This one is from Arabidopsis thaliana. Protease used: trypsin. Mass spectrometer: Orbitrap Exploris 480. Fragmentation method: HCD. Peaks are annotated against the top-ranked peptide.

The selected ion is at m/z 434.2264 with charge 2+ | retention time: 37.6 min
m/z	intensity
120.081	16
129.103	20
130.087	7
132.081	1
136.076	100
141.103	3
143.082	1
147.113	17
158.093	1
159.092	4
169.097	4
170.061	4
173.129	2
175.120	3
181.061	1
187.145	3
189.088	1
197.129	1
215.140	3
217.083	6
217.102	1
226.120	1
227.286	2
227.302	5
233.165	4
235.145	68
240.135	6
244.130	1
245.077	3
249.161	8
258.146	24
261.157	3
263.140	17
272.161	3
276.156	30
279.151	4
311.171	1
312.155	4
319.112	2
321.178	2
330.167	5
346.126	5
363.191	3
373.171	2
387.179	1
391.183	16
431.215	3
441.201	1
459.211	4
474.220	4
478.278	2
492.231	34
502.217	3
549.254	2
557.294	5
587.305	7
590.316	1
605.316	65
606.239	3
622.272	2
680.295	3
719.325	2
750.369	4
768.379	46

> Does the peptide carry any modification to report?
Modifications to report: none.

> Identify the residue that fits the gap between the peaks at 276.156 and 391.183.
With a residue mass of 115.027, aspartate (D) matches the gap of 115.027.

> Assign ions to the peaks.
y1 +K (147.113), y2 +E (276.156), y3 +D (391.183), y4 +T (492.231), y5 +L (605.316), y6 +Y (768.379), b2 +VY (263.140), y1-H2O (129.103), y1-NH3 (130.087), y2-H2O (258.146), y3-H2O (373.171), y4-H2O (474.220), y5-H2O (587.305), y6-H2O (750.369), a2 (235.145), internal LT-CO (187.145), internal TD-CO (189.088), internal LT-H2O (197.129), internal LT (215.140), internal TD (217.083), internal DE (245.077), internal LTD-H2O (312.155), internal LTD (330.167), internal TDE (346.126), internal LTDE (459.211), Imm-Y (136.076)

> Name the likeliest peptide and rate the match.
{"VYLTDEK": "99%"}

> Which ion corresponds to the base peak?
The annotation at m/z 136.076 is Imm-Y, which stands for the immonium ion of tyrosine.

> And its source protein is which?
Synaptotagmin-1 (SYT1, Q9SKR2), residues 132 to 138; the same sequence is also encoded elsewhere (other genes: 3).